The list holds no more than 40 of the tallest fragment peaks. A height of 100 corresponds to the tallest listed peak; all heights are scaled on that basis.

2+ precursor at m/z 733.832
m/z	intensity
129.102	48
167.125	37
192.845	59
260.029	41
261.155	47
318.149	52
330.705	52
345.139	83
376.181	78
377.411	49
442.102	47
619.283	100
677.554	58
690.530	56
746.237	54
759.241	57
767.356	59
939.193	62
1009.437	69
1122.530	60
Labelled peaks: 261.155: y2 +NK; 376.181: y3 +D; 619.283: y5 +GW; 1009.437: y8 +NEF; 1122.530: y9 +I; 345.139: b4; 129.102: y1-H2O
Peptide call: AGDTINEFGWDNK
Confidence: high, 90%
PTMs: none
Chemical formula: C64H91N17O23
Calculated mass: 1465.6474 Da
Intensity explained: 42%
Protein: Endoglucanase 8 (CEL1, Q9CAC1)
Precursor neutral mass: 1465.649 Da

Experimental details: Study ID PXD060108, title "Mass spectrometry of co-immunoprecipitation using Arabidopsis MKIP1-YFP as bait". Derived from Arabidopsis thaliana. Co-immunoprecipitation with anti-YFP beads coupled to shotgun proteomics was used to identify proteins bound to the plastid protein MKIP1 in Arabidopsis lines expressing MKIP1-YFP, with untransformed wild-type (Col-0) plants as controls. Three independent experiments with multiple replicate plants were analysed separately. Sample details: strain: Col-0; extract: anti-YFP co-immunoprecipitate. The digestion used trypsin. Acquired on Q Exactive. Charge deconvolution was applied to those fragments whose charge was readable.